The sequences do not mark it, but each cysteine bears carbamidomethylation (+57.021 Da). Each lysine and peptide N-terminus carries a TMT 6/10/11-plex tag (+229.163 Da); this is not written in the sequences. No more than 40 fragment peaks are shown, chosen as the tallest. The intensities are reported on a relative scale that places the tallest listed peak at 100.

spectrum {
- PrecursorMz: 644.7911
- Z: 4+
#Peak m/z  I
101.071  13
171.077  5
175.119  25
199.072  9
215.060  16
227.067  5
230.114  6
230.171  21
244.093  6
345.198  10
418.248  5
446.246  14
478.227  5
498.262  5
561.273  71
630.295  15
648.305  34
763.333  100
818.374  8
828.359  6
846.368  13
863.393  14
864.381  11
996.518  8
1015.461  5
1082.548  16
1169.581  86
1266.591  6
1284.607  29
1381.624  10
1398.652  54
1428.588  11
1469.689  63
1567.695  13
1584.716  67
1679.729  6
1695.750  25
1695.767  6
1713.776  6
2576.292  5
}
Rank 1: DTDSDTQDANDSSCKSSER, probability 99%
Modifications: only the fixed ones
Formula: C93[13C]8H164N28[15N]2O46S
Calculated mass: 2575.1346 Da
Precursor error: +0.3 ppm
Explained intensity: 87%
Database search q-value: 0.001
Identified fragments:
175.12: y1
478.23: y4
418.25: y5^2+
498.26: y6^2+
1082.55: y7
1169.58: y8
1284.61: y9
1398.65: y10
1469.69: y11
1584.72: y12
345.20: b1
446.25: b2
561.27: b3
648.31: b4
763.33: b5
864.38: b6
1266.59: y9-18
1381.62: y10-17
1567.70: y12-17
1695.75: y13-17
630.30: b4-18
846.37: b6-18
230.11: int TQ
244.09: int QD
101.07: imm. Q
230.17: whole tag

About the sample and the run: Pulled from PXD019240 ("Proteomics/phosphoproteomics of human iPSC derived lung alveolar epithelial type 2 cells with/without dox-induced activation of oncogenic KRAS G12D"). Source species: Homo sapiens. Sample details: strain: iPSC line with NKX2-1 GFP and SFTPC tdTomato reporters; material: iPSC-derived alveolar epithelial type 2 cells; genotype: doxycycline-inducible KRAS G12D in AAVS1; extract: whole proteome; tmt mix: doxycycline vs vehicle. Proteolysis: trypsin. Instrument for these spectra: Q Exactive HF-X. Fragment peaks have been charge-reduced to 1+ wherever their charge could be determined.